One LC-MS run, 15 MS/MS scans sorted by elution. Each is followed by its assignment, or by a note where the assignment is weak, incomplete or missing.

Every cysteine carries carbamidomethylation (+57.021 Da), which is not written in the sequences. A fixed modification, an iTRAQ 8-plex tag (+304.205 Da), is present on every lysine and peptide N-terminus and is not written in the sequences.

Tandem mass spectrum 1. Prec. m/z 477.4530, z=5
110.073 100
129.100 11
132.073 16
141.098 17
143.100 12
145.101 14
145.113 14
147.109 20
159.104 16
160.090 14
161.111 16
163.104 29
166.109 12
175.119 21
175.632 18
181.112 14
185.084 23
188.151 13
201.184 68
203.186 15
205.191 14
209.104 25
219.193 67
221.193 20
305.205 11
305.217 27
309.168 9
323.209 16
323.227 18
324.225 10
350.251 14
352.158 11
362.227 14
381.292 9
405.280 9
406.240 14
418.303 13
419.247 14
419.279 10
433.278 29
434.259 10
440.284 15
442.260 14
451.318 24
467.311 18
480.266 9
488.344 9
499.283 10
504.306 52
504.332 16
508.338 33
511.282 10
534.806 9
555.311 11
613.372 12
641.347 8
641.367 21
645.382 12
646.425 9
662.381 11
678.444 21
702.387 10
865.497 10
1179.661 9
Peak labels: none
Candidate: no peptide assigned

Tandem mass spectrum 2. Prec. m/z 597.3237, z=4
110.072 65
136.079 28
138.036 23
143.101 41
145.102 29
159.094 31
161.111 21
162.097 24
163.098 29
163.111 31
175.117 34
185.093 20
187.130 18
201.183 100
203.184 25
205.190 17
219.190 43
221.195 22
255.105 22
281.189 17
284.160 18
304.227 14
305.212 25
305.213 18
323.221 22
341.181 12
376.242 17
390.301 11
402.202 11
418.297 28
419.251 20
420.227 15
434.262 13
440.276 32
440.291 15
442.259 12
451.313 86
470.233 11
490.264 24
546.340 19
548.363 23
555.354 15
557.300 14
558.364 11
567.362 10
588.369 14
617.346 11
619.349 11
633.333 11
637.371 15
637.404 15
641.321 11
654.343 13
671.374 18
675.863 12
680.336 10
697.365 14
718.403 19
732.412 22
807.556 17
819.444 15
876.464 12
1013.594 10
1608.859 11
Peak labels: none
Candidate: unknown

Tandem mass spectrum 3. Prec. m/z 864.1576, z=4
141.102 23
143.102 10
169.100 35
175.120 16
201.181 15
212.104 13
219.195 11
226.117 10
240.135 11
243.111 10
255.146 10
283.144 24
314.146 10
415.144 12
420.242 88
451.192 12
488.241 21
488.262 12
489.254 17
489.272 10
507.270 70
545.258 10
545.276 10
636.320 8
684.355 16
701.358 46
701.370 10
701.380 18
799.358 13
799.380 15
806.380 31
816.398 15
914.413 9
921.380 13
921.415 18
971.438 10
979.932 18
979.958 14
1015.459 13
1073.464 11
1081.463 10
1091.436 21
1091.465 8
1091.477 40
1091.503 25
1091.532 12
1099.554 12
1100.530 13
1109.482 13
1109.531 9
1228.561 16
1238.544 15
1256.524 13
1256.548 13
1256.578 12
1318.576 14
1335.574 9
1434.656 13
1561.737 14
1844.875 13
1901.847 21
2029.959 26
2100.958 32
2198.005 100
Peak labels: 175.120 -> y1 | 212.104 -> internal GGP | 226.117 -> internal GPA | 240.135 -> internal PAA | 314.146 -> internal ANQ | 415.144 -> internal PSDD | 420.242 -> b1 | 488.241 -> y4 | 489.254 -> b2-H2O | 507.270 -> b2 | 684.355 -> y6-NH3 | 701.370 -> y6 | 799.358 -> y7-NH3 | 806.380 -> b5 | 816.398 -> y7 | 914.413 -> y8-NH3 | 921.415 -> b6 | 971.438 -> y19-NH3++ | 979.958 -> y19++ | 1015.459 -> y20++ | 1091.477 -> b8-H2O | 1109.482 -> b8 | 1228.561 -> a9 | 1238.544 -> b9-H2O | 1256.548 -> b9 | 1318.576 -> y12-NH3 | 1335.574 -> y12 | 1434.656 -> y13 | 1844.875 -> y17 | 1901.847 -> y18 | 2029.959 -> y20 | 2100.958 -> y21 | 2198.005 -> y22
Candidate: DSPSDDTSFPAAGGPANQVAFEGDDGRPSER
Confidence in the match: 0.99
Alternative assignments: nothing close
Modified residues: only the fixed ones
Precursor error: +10.2 ppm
Bonds covered: 17 of 30

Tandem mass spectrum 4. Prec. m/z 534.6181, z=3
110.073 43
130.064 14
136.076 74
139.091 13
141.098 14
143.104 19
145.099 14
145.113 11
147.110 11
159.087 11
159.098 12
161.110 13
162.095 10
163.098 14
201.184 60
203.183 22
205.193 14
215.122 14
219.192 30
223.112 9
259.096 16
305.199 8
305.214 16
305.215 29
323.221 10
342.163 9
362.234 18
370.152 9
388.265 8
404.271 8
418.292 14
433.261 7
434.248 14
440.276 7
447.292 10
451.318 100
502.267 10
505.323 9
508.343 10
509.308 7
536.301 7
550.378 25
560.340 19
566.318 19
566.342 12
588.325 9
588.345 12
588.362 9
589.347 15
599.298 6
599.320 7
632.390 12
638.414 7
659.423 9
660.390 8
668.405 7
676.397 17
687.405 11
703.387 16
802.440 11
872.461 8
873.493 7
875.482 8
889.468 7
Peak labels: none
Candidate: no reliable match

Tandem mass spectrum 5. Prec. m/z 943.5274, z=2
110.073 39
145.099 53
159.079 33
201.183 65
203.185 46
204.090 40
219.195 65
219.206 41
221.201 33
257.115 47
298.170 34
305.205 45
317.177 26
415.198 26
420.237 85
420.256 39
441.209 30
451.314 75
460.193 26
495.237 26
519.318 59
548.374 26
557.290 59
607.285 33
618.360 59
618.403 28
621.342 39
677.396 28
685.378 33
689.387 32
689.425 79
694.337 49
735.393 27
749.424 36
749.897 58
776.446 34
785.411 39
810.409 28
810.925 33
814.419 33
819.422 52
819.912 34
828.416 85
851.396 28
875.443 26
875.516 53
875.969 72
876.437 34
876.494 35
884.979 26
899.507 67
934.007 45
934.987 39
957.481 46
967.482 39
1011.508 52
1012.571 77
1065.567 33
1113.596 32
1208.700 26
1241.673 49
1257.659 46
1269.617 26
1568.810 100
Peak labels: 110.073 -> imm(H) | 415.198 -> internal QQAS | 420.237 -> b1 | 495.237 -> internal HTQQ | 519.318 -> b2 | 621.342 -> b8++ | 685.378 -> b9++ | 689.425 -> b4 | 819.422 -> b12-H2O++ | 819.912 -> b12-NH3++ | 828.416 -> b12++ | 875.969 -> b13-H2O++ | 876.437 -> b13-NH3++ | 884.979 -> b13++ | 934.987 -> p-NH3++ | 1011.508 -> y9 | 1012.571 -> b6 | 1113.596 -> b7 | 1241.673 -> b8 | 1568.810 -> b11
Candidate: DVVAWHTQQQASIV
Confidence in the match: 0.65
Alternative assignments: nothing close

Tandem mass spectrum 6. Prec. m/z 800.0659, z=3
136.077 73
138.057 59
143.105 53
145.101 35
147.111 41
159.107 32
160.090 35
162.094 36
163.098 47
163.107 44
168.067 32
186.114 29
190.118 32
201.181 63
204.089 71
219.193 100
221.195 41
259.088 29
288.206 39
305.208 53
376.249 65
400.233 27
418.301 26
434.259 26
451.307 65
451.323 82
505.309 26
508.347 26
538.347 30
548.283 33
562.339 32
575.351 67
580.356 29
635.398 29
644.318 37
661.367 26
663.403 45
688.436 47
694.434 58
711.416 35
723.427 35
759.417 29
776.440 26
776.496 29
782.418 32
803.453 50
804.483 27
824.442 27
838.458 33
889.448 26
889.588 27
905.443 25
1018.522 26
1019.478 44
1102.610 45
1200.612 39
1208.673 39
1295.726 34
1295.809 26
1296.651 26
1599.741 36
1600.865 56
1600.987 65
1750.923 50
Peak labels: none
Candidate: none found

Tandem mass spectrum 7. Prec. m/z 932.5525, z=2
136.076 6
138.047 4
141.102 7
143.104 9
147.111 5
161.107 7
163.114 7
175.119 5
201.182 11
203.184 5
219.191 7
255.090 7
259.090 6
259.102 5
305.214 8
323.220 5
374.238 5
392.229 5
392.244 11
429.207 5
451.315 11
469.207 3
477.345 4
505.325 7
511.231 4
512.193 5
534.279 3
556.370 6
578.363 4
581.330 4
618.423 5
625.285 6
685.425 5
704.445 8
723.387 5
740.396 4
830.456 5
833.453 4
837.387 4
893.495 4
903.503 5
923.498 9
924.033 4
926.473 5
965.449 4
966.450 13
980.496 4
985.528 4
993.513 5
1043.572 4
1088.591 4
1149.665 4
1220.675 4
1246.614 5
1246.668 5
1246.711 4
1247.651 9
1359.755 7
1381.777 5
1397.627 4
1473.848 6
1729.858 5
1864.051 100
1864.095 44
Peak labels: 175.119 -> y1 | 305.214 -> cleaved tag | 392.244 -> b1 | 505.325 -> b2 | 618.423 -> b3 | 685.425 -> y6 | 903.503 -> y8 | 924.033 -> p-NH3++ | 1088.591 -> y10 | 1246.668 -> y12 | 1359.755 -> y13
Candidate: SIIGTANSMGIQIVR
Confidence in the match: 0.85
Alternative assignments: nothing close
Modified residues: only the fixed ones
Precursor error: +18.8 ppm
Bonds covered: 7 of 14

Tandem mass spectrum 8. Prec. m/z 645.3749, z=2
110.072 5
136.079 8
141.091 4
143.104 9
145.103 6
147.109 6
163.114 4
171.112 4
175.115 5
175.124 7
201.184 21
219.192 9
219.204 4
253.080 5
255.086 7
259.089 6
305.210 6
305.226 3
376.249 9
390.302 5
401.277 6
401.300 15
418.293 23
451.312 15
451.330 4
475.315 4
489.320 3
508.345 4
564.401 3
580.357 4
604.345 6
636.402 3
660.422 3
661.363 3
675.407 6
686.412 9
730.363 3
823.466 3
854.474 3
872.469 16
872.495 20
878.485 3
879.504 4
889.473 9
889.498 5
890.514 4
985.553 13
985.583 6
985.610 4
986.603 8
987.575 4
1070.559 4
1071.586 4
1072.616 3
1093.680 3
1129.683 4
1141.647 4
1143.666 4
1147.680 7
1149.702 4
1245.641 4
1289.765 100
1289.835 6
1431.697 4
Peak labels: 175.115 -> y1 | 305.210 -> cleaved tag | 390.302 -> a1 | 401.277 -> y3 | 418.293 -> b1 | 475.315 -> b2 | 675.407 -> b4 | 686.412 -> y6 | 854.474 -> y8-H2O | 872.495 -> y8 | 889.498 -> b6 | 1289.765 -> p
Candidate: IGEAVDLLR
Confidence in the match: 0.75
Alternative assignments: nothing close

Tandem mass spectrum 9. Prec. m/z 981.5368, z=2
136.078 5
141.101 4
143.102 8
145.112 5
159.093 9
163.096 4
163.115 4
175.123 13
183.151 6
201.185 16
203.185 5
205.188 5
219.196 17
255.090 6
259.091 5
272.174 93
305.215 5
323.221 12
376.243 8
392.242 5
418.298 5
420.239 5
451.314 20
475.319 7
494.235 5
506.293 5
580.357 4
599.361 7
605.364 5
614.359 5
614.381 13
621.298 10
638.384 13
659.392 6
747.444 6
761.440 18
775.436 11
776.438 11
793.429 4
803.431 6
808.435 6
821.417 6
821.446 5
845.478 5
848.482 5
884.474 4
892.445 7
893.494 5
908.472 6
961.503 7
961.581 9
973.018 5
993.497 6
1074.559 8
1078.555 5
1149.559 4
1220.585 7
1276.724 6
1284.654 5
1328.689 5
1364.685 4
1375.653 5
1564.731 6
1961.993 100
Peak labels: 159.093 -> imm(W) | 175.123 -> y1 | 272.174 -> y2 | 305.215 -> cleaved tag | 392.242 -> b1 | 506.293 -> b2 | 599.361 -> y5 | 803.431 -> b5-H2O | 821.417 -> b5 | 884.474 -> y8 | 973.018 -> p-NH3++ | 1078.555 -> b7
Candidate: SNDSLAWAVDVIDPR
Confidence in the match: 0.60
Alternative assignments: nothing close

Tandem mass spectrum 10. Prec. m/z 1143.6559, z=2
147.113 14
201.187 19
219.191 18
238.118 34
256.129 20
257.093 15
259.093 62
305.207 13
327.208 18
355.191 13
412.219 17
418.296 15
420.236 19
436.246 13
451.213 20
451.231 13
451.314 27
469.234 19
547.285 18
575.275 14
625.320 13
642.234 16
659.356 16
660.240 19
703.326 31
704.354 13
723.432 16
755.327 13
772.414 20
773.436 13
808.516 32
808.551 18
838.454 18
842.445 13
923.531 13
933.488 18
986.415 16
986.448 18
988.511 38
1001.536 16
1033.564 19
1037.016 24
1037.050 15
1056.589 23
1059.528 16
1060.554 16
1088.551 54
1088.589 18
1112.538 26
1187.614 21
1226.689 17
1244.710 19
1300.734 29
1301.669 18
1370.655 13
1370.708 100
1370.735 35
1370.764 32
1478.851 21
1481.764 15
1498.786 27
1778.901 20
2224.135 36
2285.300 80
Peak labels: 305.207 -> cleaved tag | 418.296 -> b1 | 451.314 -> y1 | 808.516 -> y4 | 923.531 -> y5 | 1056.589 -> b6 | 1226.689 -> b8
Candidate: IFTNLYGLHDPFLK
Confidence in the match: 0.90
Alternative assignments: nothing close
Modified residues: only the fixed ones
Precursor error: -2.7 ppm
Bonds covered: 6 of 13

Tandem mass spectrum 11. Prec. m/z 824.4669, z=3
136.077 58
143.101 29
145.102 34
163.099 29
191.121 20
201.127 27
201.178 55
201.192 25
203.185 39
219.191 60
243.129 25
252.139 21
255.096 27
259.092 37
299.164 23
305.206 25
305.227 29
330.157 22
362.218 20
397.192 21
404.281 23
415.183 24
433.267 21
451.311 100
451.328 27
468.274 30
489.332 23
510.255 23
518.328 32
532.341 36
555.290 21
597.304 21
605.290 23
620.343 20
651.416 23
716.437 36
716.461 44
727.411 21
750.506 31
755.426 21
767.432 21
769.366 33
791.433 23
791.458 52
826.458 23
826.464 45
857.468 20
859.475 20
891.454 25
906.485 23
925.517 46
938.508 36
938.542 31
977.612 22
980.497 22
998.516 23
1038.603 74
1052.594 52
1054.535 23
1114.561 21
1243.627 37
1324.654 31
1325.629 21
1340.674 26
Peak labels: 136.077 -> imm(Y) | 451.311 -> y1 | 755.426 -> b4 | 826.458 -> b5 | 906.485 -> y4 | 925.517 -> b6 | 1038.603 -> b7
Candidate: TVSYAVIEGDLLEYYK
Confidence in the match: 0.60
Alternative assignments: nothing close

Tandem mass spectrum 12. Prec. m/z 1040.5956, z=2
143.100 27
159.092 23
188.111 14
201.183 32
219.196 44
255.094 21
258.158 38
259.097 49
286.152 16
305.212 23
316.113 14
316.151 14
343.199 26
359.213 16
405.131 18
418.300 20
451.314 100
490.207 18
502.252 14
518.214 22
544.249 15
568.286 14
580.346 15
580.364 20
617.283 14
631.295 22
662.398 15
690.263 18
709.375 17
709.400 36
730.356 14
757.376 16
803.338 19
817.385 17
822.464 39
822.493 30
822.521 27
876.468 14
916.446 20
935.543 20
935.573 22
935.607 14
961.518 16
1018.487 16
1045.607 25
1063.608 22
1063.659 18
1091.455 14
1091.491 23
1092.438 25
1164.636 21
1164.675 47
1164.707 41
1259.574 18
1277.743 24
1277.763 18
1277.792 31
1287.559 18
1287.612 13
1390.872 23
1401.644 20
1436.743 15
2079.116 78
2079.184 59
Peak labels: none
Candidate: no reliable match

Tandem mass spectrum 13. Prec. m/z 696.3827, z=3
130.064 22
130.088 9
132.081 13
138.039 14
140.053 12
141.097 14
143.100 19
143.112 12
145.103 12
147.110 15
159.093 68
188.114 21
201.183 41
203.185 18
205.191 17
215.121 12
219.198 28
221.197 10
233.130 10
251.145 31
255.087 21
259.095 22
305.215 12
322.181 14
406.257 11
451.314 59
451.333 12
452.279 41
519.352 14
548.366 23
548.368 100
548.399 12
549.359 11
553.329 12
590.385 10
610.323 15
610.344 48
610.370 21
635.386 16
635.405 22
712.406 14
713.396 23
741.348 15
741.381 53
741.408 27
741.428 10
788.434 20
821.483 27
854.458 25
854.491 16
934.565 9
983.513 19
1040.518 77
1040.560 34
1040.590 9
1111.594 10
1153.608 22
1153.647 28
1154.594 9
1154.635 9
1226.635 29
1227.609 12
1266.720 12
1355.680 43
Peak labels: 159.093 -> imm(W) | 451.314 -> y1 | 452.279 -> b1 | 548.368 -> y2 | 553.329 -> b2 | 610.344 -> b3 | 635.405 -> y3 | 713.396 -> a4 | 741.381 -> b4 | 821.483 -> y4 | 854.458 -> b5 | 934.565 -> y5 | 983.513 -> b6 | 1153.608 -> b8 | 1266.720 -> b9
Candidate: FTGMIEGLIWSPK
Confidence in the match: 0.99
Alternative assignments: nothing close
Modified residues: only the fixed ones
Precursor error: -23.2 ppm
Bonds covered: 11 of 12

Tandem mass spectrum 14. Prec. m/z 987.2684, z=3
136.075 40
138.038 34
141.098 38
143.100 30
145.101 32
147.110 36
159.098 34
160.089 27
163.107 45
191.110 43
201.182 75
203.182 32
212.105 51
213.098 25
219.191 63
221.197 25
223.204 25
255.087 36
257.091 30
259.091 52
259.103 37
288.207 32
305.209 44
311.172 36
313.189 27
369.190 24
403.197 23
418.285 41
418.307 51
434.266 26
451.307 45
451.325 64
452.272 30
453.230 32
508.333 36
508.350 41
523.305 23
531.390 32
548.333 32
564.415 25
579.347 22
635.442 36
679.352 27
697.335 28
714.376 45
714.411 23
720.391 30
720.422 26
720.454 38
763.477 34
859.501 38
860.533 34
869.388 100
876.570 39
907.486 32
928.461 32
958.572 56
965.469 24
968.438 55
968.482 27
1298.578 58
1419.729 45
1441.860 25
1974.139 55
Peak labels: 451.325 -> y1 | 531.390 -> b2 | 635.442 -> y3 | 876.570 -> y5 | 958.572 -> b6
Candidate: LLAQEVSSSEAVPNVAALLQALK
Confidence in the match: 0.60
Alternative assignments: nothing close

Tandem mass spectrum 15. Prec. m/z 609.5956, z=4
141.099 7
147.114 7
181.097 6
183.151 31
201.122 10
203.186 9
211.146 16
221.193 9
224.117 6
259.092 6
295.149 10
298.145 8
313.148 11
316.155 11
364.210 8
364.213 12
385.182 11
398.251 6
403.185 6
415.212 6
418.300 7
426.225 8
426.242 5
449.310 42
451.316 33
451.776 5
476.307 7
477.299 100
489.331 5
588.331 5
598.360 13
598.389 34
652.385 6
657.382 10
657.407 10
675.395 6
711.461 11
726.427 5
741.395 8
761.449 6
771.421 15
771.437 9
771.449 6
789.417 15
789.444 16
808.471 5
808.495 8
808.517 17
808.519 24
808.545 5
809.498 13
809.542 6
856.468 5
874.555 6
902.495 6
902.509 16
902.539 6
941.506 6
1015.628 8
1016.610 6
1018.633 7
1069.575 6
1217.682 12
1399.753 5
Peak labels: none
Candidate: no reliable match

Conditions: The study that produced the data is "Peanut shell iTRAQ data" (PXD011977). The analysed material came from Arachis hypogaea. Recorded for this sample: run type: fraction series; material: shell; extract: high-pH reversed-phase peptide fraction; itraq channels: mixed treatment conditions. The digest was prepared with trypsin. Data were collected on TripleTOF 5600.